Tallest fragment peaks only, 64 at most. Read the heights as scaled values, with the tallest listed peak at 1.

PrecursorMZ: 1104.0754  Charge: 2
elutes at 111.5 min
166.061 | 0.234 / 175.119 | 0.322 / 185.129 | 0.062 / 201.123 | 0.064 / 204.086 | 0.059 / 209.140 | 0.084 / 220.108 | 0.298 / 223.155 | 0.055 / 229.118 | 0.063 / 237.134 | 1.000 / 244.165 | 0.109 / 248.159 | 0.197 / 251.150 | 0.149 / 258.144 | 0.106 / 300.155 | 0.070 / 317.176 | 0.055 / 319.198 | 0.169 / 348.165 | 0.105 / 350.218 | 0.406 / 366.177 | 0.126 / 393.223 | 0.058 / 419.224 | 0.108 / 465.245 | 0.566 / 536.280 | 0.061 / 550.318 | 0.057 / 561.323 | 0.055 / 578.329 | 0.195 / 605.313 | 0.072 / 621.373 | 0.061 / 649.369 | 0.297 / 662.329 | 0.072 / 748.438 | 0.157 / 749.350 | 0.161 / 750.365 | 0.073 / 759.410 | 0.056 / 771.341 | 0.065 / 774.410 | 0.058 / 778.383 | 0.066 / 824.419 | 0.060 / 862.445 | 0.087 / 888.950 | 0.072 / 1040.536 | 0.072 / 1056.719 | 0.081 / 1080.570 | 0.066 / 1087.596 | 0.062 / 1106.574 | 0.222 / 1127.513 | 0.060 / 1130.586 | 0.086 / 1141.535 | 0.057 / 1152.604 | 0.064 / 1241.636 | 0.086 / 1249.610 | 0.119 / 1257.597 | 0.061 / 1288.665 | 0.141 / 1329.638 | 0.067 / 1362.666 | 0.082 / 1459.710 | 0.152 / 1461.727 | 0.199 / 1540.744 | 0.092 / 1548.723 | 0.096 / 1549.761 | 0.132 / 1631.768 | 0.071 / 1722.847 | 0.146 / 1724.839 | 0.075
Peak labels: 248.159 y2; 319.198 y3; 561.323 y5; 1459.710 y13; 237.134 b2; 350.218 b3; 465.245 b4; 578.329 b5; 649.369 b6; 748.438 b7; 209.140 a2; 621.373 a6; 300.155 int DIA; 366.177 int HLD
Best candidate: VHLDIAVGDHALNYQEIATK (confidence 90%)
Chemical formula: C98H155N27O31
Calculated mass: 2206.1382 Da
Error: -0.9 ppm
Intensity explained: 42%

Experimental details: Sample species: Schistosoma mansoni. Sample details: material: male head; time: adult, 45 days after mouse infection; sex: male. The proteins had been digested by trypsin.